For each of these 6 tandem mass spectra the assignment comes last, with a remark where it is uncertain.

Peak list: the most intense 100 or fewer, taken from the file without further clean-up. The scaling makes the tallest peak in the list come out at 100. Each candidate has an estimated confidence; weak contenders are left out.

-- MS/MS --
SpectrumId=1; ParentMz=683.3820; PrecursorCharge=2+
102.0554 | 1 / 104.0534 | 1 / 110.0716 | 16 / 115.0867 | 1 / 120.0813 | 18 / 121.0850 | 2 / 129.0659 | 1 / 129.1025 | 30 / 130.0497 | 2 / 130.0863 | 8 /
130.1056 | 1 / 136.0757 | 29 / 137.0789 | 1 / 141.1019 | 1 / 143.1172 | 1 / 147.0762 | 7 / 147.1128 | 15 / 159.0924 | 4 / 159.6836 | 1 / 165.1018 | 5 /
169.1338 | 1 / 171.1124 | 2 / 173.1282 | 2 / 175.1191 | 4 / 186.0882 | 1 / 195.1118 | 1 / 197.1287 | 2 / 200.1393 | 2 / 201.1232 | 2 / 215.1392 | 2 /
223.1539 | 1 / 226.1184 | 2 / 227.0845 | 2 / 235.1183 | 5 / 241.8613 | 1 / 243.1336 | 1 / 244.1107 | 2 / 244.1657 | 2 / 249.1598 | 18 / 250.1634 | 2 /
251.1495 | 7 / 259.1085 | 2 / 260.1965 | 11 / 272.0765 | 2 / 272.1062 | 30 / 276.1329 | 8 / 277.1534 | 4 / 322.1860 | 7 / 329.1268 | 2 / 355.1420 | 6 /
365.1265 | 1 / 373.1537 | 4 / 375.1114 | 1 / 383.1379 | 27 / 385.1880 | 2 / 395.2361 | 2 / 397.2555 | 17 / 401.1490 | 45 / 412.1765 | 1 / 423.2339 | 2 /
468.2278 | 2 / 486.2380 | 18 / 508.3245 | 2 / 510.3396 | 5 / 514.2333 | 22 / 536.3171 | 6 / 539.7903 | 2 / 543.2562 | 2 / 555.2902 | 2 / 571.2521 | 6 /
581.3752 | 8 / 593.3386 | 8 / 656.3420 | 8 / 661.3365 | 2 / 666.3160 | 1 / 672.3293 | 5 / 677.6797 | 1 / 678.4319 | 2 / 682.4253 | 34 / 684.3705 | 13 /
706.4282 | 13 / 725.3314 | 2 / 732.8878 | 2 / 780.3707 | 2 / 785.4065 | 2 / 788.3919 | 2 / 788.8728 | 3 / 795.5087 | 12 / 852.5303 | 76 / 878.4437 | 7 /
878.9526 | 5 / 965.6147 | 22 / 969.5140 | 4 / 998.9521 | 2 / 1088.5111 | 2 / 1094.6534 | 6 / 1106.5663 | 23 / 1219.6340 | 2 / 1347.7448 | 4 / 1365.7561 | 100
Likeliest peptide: C(pyrocam)KEIGITALHIK
Confidence in the match: 0.75
Not ruled out: anything else 0.25
Fragment ions:
147.1128: y1
260.1965: y2
397.2555: y3
510.3396: y4
581.3752: y5
795.5087: y7
852.5303: y8
965.6147: y9
1094.6534: y10
272.1062: b2
401.1490: b3
514.2333: b4
571.2521: b5
969.5140: b9
1106.5663: b10
129.1025: y1-H2O
130.0863: y1-NH3
383.1379: b3-H2O
244.1107: a2
373.1537: a3
486.2380: a4
543.2562: a5
1365.7561: p
143.1172: int IG-CO
171.1124: int IG
197.1287: int IT-H2O
215.1392: int IT
223.1539: int LH-CO
243.1336: int EI
251.1495: int LH
322.1860: int ALH
423.2339: int TALH
102.0554: imm(E)
110.0716: imm(H)
130.1056: y1-H2O+i

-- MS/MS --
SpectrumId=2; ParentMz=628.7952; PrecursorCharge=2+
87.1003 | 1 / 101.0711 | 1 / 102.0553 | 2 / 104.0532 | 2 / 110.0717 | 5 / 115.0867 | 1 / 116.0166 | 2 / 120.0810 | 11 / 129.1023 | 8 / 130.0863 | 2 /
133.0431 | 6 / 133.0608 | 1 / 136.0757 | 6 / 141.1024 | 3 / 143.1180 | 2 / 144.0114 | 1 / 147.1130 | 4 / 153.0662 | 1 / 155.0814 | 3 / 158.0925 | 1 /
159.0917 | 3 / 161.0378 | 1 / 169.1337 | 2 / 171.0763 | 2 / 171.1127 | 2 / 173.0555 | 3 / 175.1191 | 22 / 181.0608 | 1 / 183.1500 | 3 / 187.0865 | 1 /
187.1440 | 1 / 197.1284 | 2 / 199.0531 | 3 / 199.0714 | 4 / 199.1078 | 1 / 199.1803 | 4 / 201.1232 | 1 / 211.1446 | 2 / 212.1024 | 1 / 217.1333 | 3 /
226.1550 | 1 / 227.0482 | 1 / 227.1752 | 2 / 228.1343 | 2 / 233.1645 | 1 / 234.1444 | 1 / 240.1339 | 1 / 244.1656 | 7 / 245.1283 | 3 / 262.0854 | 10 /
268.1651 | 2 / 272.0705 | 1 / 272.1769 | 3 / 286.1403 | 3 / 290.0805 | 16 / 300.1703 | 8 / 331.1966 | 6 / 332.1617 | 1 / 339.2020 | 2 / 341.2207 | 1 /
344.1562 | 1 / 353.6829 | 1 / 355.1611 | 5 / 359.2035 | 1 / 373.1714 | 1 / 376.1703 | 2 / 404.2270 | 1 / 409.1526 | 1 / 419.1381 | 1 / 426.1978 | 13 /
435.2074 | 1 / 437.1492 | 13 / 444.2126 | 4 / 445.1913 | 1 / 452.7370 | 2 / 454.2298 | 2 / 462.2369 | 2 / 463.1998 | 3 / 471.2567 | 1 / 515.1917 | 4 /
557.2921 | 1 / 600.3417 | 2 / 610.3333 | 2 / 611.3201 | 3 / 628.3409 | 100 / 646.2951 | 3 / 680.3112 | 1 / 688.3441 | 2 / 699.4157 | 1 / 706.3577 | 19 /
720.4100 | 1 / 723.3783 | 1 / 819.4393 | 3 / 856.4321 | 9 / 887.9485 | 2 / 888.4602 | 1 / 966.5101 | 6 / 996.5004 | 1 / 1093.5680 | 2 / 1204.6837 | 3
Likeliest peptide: C(cam)EFLPFMSPK isolated at M+1
Confidence in the match: 0.99
Not ruled out: none
Explained intensity: 31% | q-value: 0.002
Fragment ions:
147.1130: y1
244.1656: y2
331.1966: y3
462.2369: y4
706.3577: y6
353.6829: y6(2+)
819.4393: y7
966.5101: y8
290.0805: b2
437.1492: b3
129.1023: y1-H2O
130.0863: y1-NH3
226.1550: y2-H2O
688.3441: y6-H2O
272.0705: b2-H2O
419.1381: b3-H2O
133.0431: a1
262.0854: a2
409.1526: a3
376.1703: int PFM
463.1998: int PFMS
102.0553: imm(E)
104.0532: imm(M)
120.0810: imm(F)

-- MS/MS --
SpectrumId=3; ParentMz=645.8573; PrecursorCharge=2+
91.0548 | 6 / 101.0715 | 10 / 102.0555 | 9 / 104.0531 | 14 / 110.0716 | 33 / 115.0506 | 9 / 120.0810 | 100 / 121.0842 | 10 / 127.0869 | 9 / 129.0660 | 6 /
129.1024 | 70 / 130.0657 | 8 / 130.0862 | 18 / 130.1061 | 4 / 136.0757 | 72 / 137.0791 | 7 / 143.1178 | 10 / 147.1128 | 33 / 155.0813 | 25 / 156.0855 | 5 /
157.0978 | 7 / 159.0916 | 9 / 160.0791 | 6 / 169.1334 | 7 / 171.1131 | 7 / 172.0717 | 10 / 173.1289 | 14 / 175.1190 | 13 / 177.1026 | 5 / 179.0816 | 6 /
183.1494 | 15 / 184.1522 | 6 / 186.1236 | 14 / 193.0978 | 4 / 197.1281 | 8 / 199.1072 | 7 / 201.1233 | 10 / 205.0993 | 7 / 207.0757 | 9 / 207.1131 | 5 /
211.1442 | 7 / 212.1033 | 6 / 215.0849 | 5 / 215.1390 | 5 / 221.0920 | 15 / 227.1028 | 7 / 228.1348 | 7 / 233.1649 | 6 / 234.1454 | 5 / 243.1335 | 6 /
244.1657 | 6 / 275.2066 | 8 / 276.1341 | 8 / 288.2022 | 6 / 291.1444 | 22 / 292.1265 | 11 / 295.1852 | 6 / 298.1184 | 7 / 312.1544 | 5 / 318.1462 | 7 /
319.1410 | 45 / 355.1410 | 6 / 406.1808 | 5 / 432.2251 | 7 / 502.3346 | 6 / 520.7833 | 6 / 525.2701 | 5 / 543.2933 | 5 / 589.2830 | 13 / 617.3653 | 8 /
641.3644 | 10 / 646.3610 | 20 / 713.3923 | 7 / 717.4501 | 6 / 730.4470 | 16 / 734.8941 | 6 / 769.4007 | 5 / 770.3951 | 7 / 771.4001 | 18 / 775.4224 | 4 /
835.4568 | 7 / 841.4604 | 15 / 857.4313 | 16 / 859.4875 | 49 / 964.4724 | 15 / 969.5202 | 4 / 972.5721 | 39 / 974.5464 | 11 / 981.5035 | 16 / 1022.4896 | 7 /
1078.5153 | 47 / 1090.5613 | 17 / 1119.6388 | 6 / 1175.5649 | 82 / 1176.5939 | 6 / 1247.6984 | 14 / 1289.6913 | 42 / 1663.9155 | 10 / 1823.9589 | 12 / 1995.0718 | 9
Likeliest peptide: (carb)-AGFIELDNLKK
Confidence in the match: 0.85
Not ruled out: anything else 0.15
Explained intensity: 33% | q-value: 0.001
Fragment ions:
147.1128: y1
275.2066: y2
502.3346: y4
617.3653: y5
730.4470: y6
859.4875: y7
972.5721: y8
1119.6388: y9
115.0506: b1
172.0717: b2
319.1410: b3
432.2251: b4
129.1024: y1-H2O
130.0862: y1-NH3
291.1444: a3
102.0555: imm(E)
120.0810: imm(F)
121.0842: imm(F)+i
130.1061: y1-H2O+i

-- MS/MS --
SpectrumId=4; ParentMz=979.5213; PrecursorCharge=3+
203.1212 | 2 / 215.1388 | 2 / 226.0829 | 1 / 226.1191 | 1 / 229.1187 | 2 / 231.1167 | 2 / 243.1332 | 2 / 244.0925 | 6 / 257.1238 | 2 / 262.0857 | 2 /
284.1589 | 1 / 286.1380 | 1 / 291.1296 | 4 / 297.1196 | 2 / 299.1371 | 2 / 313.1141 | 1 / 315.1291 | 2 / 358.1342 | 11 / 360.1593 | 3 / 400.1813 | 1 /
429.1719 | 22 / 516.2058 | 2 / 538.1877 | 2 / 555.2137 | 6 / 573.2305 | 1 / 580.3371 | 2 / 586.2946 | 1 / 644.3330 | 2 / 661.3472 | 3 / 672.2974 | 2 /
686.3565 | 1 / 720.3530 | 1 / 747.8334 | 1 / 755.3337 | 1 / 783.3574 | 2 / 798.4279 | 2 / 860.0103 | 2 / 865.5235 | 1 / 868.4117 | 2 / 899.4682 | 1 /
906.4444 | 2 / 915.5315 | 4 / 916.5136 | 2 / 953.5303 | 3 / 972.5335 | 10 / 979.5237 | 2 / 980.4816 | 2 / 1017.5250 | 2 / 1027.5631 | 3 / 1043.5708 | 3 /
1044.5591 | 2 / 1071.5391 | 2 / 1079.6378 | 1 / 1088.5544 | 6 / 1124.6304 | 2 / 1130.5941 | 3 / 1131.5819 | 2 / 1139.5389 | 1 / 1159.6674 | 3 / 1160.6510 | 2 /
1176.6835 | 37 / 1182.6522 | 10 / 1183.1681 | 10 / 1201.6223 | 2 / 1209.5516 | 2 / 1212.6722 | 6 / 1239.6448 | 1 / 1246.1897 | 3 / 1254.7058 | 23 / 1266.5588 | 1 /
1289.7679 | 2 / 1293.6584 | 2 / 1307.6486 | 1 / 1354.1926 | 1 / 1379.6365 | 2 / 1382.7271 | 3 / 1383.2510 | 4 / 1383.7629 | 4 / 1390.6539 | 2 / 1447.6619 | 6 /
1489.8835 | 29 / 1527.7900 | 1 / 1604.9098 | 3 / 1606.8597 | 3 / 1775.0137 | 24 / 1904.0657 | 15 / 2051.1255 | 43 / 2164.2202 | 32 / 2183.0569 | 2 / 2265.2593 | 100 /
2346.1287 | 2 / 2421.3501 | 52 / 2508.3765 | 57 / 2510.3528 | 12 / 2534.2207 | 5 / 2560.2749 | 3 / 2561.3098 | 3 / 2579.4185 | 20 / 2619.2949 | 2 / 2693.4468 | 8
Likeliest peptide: (carb)-EANASGVTLFEGLDSILPPSRPSGLPLR
Confidence in the match: 0.85
Not ruled out: anything else 0.15
Explained intensity: 76% | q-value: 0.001
Fragment ions:
1079.6378: y10
1176.6835: y11
1289.7679: y12
1489.8835: y14
1604.9098: y15
1775.0137: y17
1904.0657: y18
2051.1255: y19
2164.2202: y20
2265.2593: y21
1182.6522: y22(2+)
2421.3501: y23
2508.3765: y24
1254.7058: y24(2+)
2579.4185: y25
2693.4468: y26
244.0925: b2
358.1342: b3
429.1719: b4
516.2058: b5
573.2305: b6
672.2974: b7
1447.6619: b14
1159.6674: y11-NH3
580.3371: y11-NH3(2+)
1124.6304: y21-NH3(2+)
1246.1897: y24-NH3(2+)
226.0829: b2-H2O
555.2137: b6-H2O
755.3337: b8-H2O
868.4117: b9-H2O
979.5237: p(3+)
215.1388: int TL
229.1187: int LD
257.1238: int ANA
286.1380: int GLD

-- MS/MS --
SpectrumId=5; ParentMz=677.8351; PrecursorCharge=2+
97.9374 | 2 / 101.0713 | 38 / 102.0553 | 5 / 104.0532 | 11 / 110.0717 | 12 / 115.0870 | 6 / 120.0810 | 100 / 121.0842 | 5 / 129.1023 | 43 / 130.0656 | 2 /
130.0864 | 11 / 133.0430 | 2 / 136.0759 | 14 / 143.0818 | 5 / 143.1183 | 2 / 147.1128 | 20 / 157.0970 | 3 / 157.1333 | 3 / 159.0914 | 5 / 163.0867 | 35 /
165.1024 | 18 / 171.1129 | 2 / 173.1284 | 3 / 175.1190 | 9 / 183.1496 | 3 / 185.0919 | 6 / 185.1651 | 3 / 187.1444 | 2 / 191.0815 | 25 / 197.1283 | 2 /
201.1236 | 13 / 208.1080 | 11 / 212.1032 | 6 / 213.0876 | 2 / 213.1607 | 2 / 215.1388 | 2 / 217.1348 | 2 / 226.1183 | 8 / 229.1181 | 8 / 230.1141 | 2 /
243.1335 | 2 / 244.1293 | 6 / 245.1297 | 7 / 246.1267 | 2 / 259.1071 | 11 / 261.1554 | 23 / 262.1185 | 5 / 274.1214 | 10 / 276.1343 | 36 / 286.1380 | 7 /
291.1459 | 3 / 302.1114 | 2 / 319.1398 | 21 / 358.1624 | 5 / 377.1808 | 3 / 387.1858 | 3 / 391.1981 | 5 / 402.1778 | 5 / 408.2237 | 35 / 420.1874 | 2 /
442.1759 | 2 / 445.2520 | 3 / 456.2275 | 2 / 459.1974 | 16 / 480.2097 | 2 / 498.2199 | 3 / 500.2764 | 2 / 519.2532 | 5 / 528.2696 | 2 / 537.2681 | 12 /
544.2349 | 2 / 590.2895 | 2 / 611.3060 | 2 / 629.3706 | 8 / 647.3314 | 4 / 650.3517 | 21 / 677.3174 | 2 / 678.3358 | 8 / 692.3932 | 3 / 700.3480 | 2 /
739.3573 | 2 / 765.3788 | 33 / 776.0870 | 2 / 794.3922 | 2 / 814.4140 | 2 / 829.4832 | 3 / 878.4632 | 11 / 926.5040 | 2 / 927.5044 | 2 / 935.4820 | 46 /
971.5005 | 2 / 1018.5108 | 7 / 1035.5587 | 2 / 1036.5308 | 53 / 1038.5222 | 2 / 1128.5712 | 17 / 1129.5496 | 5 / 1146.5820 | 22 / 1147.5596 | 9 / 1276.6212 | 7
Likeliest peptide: (carb)-FQTGLDLEFNK
Confidence in the match: 0.90
Not ruled out: none
Explained intensity: 69% | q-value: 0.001
Fragment ions:
147.1128: y1
261.1554: y2
408.2237: y3
537.2681: y4
650.3517: y5
765.3788: y6
878.4632: y7
935.4820: y8
1036.5308: y9
191.0815: b1
319.1398: b2
420.1874: b3
590.2895: b5
129.1023: y1-H2O
130.0864: y1-NH3
244.1293: y2-NH3
391.1981: y3-NH3
519.2532: y4-H2O
1018.5108: y9-H2O
1146.5820: y10-H2O
1147.5596: y10-NH3
302.1114: b2-NH3
402.1778: b3-H2O
459.1974: b4-H2O
163.0867: a1
291.1459: a2
143.1183: int GL-CO
171.1129: int GL
201.1236: int LD-CO
212.1032: int QT-H2O
215.1388: int LE-CO
229.1181: int LD
230.1141: int QT
243.1335: int LE
262.1185: int FN
286.1380: int GLD
358.1624: int DLE
387.1858: int TGLD
101.0713: imm(Q)
102.0553: imm(E)
120.0810: imm(F)
121.0842: imm(F)+i

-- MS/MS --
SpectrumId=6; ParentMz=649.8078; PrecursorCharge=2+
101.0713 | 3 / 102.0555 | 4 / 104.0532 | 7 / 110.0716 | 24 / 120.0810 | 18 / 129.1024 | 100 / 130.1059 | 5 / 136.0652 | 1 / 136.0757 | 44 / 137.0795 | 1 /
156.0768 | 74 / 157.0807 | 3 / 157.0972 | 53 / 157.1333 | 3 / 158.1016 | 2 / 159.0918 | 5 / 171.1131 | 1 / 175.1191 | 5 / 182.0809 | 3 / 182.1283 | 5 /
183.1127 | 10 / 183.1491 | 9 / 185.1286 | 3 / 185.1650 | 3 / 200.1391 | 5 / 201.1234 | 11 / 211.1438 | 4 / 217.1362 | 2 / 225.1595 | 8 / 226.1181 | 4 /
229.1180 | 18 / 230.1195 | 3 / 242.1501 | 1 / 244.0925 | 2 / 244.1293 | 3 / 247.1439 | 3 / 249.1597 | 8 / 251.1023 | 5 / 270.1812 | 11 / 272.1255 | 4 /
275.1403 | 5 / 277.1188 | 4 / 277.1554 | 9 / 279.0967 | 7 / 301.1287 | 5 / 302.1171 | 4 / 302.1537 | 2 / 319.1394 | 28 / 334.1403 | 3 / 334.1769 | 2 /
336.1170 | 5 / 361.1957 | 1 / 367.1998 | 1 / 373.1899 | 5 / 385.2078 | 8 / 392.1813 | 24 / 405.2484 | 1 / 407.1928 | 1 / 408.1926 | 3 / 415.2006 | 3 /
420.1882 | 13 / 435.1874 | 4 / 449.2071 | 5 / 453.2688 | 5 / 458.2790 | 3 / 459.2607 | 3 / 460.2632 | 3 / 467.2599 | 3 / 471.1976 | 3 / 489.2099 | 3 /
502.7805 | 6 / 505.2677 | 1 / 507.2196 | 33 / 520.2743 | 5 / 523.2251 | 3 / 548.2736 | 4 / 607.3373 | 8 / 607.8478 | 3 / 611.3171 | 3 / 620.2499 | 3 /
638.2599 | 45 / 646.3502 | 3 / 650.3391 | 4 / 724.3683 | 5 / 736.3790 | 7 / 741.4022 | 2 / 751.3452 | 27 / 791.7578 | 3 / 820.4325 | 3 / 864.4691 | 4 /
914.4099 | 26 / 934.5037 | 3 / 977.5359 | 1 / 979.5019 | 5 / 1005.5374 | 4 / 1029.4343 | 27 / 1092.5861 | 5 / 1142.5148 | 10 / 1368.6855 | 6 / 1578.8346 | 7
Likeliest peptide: GVLDYLMSTYH
Confidence in the match: 0.99
Not ruled out: none
Explained intensity: 72% | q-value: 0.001
Fragment ions:
156.0768: y1
319.1394: y2
420.1882: y3
507.2196: y4
638.2599: y5
751.3452: y6
914.4099: y7
1029.4343: y8
1142.5148: y9
157.0972: b2
270.1812: b3
385.2078: b4
548.2736: b5
301.1287: y2-H2O
489.2099: y4-H2O
620.2499: y5-H2O
367.1998: b4-H2O
129.1024: a2
520.2743: a5
201.1234: int LD-CO
229.1180: int LD
249.1597: int YL-CO
251.1023: int DY-CO
277.1554: int YL
279.0967: int DY
392.1813: int LDY
408.1926: int YLM
505.2677: int LDYL
523.2251: int DYLM
104.0532: imm(M)
110.0716: imm(H)
136.0757: imm(Y)
130.1059: a2+i
137.0795: imm(Y)+i
157.0807: y1+i
158.1016: b2+i
230.1195: int LD+i

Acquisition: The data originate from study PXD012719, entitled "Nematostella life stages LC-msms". The biological source of the sample is Nematostella vectensis. The proteins underwent trypsin digestion. Instrument of acquisition: Q Exactive. The software merged each recognised isotope cluster into one peak at charge 1.